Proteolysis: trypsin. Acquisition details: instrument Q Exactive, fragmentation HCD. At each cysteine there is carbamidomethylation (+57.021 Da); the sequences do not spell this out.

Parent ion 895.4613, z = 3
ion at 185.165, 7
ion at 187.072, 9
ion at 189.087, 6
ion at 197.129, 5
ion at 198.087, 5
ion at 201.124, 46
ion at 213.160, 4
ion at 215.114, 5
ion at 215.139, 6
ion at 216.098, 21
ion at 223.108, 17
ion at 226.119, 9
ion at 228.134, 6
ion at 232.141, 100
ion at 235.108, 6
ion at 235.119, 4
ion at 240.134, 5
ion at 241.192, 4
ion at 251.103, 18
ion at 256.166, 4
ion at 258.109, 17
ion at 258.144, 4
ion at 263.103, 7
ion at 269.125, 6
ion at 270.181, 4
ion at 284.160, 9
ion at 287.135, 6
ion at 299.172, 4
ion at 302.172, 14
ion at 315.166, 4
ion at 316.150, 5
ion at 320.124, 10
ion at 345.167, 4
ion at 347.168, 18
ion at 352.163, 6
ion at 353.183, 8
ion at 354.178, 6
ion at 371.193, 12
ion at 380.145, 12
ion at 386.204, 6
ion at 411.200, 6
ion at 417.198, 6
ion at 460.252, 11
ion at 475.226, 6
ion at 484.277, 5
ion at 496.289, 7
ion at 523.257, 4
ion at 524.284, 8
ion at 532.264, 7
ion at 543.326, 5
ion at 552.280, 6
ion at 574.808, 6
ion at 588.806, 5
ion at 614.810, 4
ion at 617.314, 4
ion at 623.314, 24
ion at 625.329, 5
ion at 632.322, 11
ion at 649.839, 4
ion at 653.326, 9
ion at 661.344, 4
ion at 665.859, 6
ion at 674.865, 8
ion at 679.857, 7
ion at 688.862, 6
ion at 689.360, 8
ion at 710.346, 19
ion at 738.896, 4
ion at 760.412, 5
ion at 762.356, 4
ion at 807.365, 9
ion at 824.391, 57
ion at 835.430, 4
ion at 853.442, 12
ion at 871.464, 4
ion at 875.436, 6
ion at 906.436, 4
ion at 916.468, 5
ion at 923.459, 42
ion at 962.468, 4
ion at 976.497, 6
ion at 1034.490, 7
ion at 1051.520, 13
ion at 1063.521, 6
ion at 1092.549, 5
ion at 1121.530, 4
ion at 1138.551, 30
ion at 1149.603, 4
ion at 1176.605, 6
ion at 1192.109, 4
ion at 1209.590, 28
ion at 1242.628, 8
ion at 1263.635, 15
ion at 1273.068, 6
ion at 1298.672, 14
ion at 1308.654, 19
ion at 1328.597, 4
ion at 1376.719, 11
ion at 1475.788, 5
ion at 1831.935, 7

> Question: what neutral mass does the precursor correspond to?
Neutral mass: 2683.362 Da; formula: (m/z − 1.00728) × 3.

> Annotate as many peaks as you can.
232.141 = y2 | 347.168 = y3 | 460.252 = y4 | 623.314 = y5 | 710.346 = y6 | 824.391 = y7 | 923.459 = y8 | 1051.520 = y9 | 1138.551 = y10 | 1209.590 = y11 | 1308.654 = y12 | 1831.935 = y17 | 916.468 = y17^2+ | 1192.109 = y22^2+ | 1242.628 = y23^2+ | 201.124 = b2 | 302.172 = b3 | 617.314 = b6 | 853.442 = b8 | 1263.635 = b12 | 632.322 = b12^2+ | 1376.719 = b13 | 688.862 = b13^2+ | 1475.788 = b14 | 215.114 = y2-17 | 807.365 = y7-17 | 906.436 = y8-17 | 1034.490 = y9-17 | 1121.530 = y10-17 | 284.160 = b3-18 | 371.193 = b4-18 | 484.277 = b5-18 | 835.430 = b8-18 | 679.857 = b13-18^2+ | 185.165 = int IV-28 | 189.087 = int TS | 197.129 = int LT-18 | 198.087 = int SQ-18 | 213.160 = int IV | 215.139 = int LT | 216.098 = int SQ | 223.108 = int SY-28 | 226.119 = int PQ | 228.134 = int QV | 235.119 = int HP | 240.134 = int VAS-18 | 251.103 = int SY | 258.144 = int VAS | 269.125 = int ASQ-18 | 270.181 = int GIV | 287.135 = int ASQ | 299.172 = int QGI | 315.166 = int SQV | 316.150 = int SLD | 352.163 = int DVH | 354.178 = int PQQ | 386.204 = int VASQ | 411.200 = int PQQG | 417.198 = int TSLD | 524.284 = int PQQGI | 689.360 = b13^2+ 13C

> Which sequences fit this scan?
SLTSLDVHPQQGIVASQVNSYLDGR (99%)

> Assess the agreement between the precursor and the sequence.
Theoretical m/z 895.4595; mass error +2.1 ppm.

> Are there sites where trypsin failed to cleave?
Missed cleavages: none.

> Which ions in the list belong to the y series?
y2, y3, y4, y5, y6, y7, y8, y9, y10, y11, y12, y17, y22 and y23.